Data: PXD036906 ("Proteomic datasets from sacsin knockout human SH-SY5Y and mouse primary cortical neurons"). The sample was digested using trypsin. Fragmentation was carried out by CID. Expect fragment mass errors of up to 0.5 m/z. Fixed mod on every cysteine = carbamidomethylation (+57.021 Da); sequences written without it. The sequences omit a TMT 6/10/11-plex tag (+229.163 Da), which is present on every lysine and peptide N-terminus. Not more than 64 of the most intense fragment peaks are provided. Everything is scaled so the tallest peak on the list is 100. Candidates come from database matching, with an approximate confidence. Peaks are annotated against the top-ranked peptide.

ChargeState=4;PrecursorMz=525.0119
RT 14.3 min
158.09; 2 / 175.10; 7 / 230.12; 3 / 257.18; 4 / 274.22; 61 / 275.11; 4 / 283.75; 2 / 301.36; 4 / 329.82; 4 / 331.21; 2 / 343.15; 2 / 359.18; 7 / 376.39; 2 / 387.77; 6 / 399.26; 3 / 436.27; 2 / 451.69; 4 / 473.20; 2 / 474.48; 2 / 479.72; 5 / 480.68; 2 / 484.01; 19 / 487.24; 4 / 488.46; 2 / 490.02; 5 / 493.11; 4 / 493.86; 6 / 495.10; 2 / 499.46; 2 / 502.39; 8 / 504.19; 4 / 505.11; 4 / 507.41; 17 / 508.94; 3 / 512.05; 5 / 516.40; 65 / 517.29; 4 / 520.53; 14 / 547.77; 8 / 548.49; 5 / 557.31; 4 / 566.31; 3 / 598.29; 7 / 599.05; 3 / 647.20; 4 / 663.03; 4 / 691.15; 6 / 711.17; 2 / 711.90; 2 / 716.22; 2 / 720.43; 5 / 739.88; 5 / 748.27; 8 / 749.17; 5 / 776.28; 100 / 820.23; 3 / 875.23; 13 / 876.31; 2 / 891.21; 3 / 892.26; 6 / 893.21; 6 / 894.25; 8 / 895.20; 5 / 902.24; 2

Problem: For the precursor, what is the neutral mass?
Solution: Applying (m/z − 1.00728) × 4 yields 2096.018 Da.

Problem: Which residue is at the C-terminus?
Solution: R (arginine).

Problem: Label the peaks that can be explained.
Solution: 175.10 -> y1 +R, 484.01 -> y8++, 547.77 -> y9++ +Q, 598.29 -> y10++ +T, 663.03 -> y11++ +E, 720.43 -> y12++ +D, 359.18 -> b1 +E, 473.20 -> b2 +N, 502.39 -> b7++, 875.23 -> b14-H2O++, 520.53 -> precursor-H2O++++

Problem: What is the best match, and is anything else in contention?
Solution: ENQGDETQGQQPPQRR
Match confidence: 99%

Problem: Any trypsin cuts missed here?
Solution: Total missed: 1 (after R15).

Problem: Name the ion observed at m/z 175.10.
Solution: Peak at m/z 175.10, assigned y1: the last residue (R), charge 1+.

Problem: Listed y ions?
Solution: y1, y8, y9, y10, y11 and y12.

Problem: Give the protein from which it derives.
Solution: Y-box-binding protein 1 (Ybx1, P62960), residues 263 to 278.